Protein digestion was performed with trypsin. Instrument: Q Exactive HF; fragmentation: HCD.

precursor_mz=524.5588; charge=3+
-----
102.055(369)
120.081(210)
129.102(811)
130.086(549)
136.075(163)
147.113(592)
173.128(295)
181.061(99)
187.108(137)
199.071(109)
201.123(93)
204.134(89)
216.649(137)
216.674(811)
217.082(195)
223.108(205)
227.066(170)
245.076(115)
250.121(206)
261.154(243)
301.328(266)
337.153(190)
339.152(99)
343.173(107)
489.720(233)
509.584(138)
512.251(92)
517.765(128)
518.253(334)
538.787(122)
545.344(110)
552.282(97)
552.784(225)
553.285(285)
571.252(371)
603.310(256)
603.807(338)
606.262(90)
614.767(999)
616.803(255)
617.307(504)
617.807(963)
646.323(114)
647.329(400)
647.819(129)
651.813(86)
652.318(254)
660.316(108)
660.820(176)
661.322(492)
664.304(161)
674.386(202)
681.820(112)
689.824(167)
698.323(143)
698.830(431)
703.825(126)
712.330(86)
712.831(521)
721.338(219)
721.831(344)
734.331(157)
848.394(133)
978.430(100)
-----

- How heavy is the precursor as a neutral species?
  From (m/z − 1.00728) × 3 we get 1570.655 Da.

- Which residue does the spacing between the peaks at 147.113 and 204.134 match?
  The step is 57.021; glycine (G) has residue mass 57.021 and matches it.

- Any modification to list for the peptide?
  No modifications to list.

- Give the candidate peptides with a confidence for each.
  EDVSYEERACEGGK
Probability: 0.99

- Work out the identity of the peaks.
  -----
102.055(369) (a1)
120.081(210) (unknown)
129.102(811) (y1-H2O)
130.086(549) (y1-NH3)
136.075(163) (Imm-Y)
147.113(592) (y1)
173.128(295) (unknown)
181.061(99) (unknown)
187.108(137) (y2-NH3)
199.071(109) (unknown)
201.123(93) (unknown)
204.134(89) (y2)
216.649(137) (unknown)
216.674(811) (unknown)
217.082(195) (a2)
223.108(205) (unknown)
227.066(170) (b2-H2O)
245.076(115) (b2)
250.121(206) (unknown)
261.154(243) (y3)
301.328(266) (unknown)
337.153(190) (unknown)
339.152(99) (unknown)
343.173(107) (unknown)
489.720(233) (y9^2)
509.584(138) (unknown)
512.251(92) (unknown)
517.765(128) (unknown)
518.253(334) (unknown)
538.787(122) (unknown)
545.344(110) (unknown)
552.282(97) (unknown)
552.784(225) (unknown)
553.285(285) (unknown)
571.252(371) (y10^2)
603.310(256) (unknown)
603.807(338) (unknown)
606.262(90) (y11-NH3^2)
614.767(999) (y11^2)
616.803(255) (unknown)
617.307(504) (unknown)
617.807(963) (unknown)
646.323(114) (unknown)
647.329(400) (unknown)
647.819(129) (unknown)
651.813(86) (unknown)
652.318(254) (unknown)
660.316(108) (unknown)
660.820(176) (unknown)
661.322(492) (unknown)
664.304(161) (y12^2)
674.386(202) (unknown)
681.820(112) (unknown)
689.824(167) (unknown)
698.323(143) (unknown)
698.830(431) (unknown)
703.825(126) (unknown)
712.330(86) (unknown)
712.831(521) (unknown)
721.338(219) (unknown)
721.831(344) (unknown)
734.331(157) (unknown)
848.394(133) (unknown)
978.430(100) (y9)
-----

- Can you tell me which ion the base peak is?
  Peak at m/z 614.767, assigned y11^2: the last 11 residues (SYEERACEGGK), charge 2+.

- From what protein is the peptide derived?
  Heme-binding protein 1 (Hebp1, Q9R257), residues 27 to 40.

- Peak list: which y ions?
  y1, y2, y3, y9, y10, y11 and y12.